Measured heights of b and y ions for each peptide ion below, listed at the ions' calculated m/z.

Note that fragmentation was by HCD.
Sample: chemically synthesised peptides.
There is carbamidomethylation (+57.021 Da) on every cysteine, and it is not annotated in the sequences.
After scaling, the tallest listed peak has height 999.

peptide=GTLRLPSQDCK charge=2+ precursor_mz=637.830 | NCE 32
147.11 | 643 y1
307.14 | 999 y2
422.17 | 95 y3
428.26 | 265 b4
541.35 | 272 b5
734.31 | 125 y6
968.52 | 363 b9

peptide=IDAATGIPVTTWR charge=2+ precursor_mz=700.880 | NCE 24
175.12 | 19 y1
229.12 | 84 b2
300.16 | 142 b3
361.20 | 15 y2
371.19 | 75 b4
380.21 | 11 y6++
436.75 | 2 y7++
462.25 | 18 y3
472.24 | 43 b5
515.79 | 4 y9++
529.26 | 178 b6
551.31 | 3 y10++
563.29 | 33 y4
586.82 | 4 y11++
642.35 | 157 b7
644.34 | 2 y12++
662.36 | 10 y5
739.40 | 2 b8
759.41 | 999 y6
838.47 | 4 b9
872.50 | 55 y7
929.52 | 227 y8
939.51 | 2 b10
1030.57 | 182 y9
1040.56 | 2 b11
1101.61 | 50 y10
1172.64 | 25 y11
1226.64 | 2 b12
1287.67 | 14 y12

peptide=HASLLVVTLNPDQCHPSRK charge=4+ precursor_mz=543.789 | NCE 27
147.11 | 132 y1
311.19 | 61 b6++
360.72 | 144 b7++
409.22 | 89 b4
411.25 | 363 b8++
456.73 | 58 y7++
487.30 | 137 y4
522.30 | 551 b5
562.77 | 999 y9++
619.79 | 829 y10++
621.37 | 769 b6
676.33 | 497 y11++
720.44 | 201 b7
726.85 | 659 y12++
776.39 | 350 y13++
821.49 | 118 b8

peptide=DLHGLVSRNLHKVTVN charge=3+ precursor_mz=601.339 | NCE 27
133.06 | 484 y1
212.10 | 47 b4++
229.12 | 132 b2
232.13 | 147 y2
333.18 | 54 y3
366.18 | 494 b3
423.20 | 90 b4
432.25 | 31 y4
439.75 | 68 b8++
496.77 | 36 b9++
536.28 | 88 b5
553.31 | 55 b10++
560.34 | 48 y5
584.33 | 132 y10++
621.84 | 100 b11++
633.87 | 161 y11++
635.35 | 42 b6
685.89 | 205 b12++
690.41 | 94 y12++
697.40 | 65 y6
718.92 | 999 y13++
735.42 | 235 b13++
785.94 | 121 b14++
787.45 | 231 y14++
835.48 | 173 b15++

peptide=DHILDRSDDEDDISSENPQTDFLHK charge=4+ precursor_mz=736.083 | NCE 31
147.11 | 91 y1
240.13 | 15 b4++
253.09 | 373 b2
284.17 | 127 y2
366.18 | 159 b3
397.26 | 38 y3
476.73 | 17 b8++
479.26 | 36 b4
493.26 | 528 y8++
534.24 | 46 b9++
544.32 | 64 y4
550.28 | 57 y9++
594.29 | 21 b5
598.76 | 55 b10++
656.28 | 83 b11++
659.35 | 74 y5
685.29 | 20 b18+++
701.83 | 27 y12++
713.79 | 999 b12++
750.39 | 25 b6
760.40 | 240 y6
770.33 | 217 b13++
813.85 | 131 b14++
837.42 | 27 b7
888.46 | 96 y7
921.88 | 62 b16++
952.45 | 31 b8
978.91 | 85 b17++
985.51 | 351 y8
1067.48 | 37 b9
1099.55 | 52 y9
1311.54 | 23 b11
1426.57 | 92 b12

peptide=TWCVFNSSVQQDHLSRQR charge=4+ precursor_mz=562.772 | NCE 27
175.12 | 25 y1
266.16 | 11 y6+++
273.66 | 7 y4++
288.13 | 609 b2
303.18 | 9 y2
330.20 | 15 y5++
389.87 | 40 y9+++
398.73 | 233 y6++
422.89 | 92 y10+++
448.16 | 165 b3
451.90 | 54 y11+++
480.91 | 78 y12+++
518.93 | 34 y13+++
520.27 | 235 y8++
547.23 | 162 b4
567.95 | 89 y14+++
584.30 | 869 y9++
600.97 | 60 y15+++
633.84 | 592 y10++
649.30 | 109 b16+++
654.32 | 364 y16+++
677.35 | 573 y11++
694.30 | 69 b5
716.34 | 13 y17+++
720.87 | 704 y12++
777.89 | 722 y13++
796.45 | 62 y6
808.34 | 39 b6
851.42 | 999 y14++
895.38 | 10 b7
895.40 | 10 b15++
900.96 | 56 y15++
982.41 | 14 b8

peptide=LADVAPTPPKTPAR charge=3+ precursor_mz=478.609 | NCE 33
175.12 | 34 y1
185.13 | 201 b2
246.16 | 2 y2
286.68 | 9 y5++
300.16 | 150 b3
335.21 | 69 y6++
343.21 | 38 y3
383.73 | 999 y7++
434.26 | 55 y8++
444.26 | 39 y4
470.26 | 13 b5
482.78 | 242 y9++
518.30 | 320 y10++
567.84 | 68 y11++
572.35 | 22 y5
625.35 | 182 y12++
630.35 | 3 b13++
660.87 | 113 y13++
668.36 | 1 b7
669.40 | 138 y6
766.46 | 292 y7
867.50 | 57 y8
964.56 | 273 y9
1035.59 | 27 y10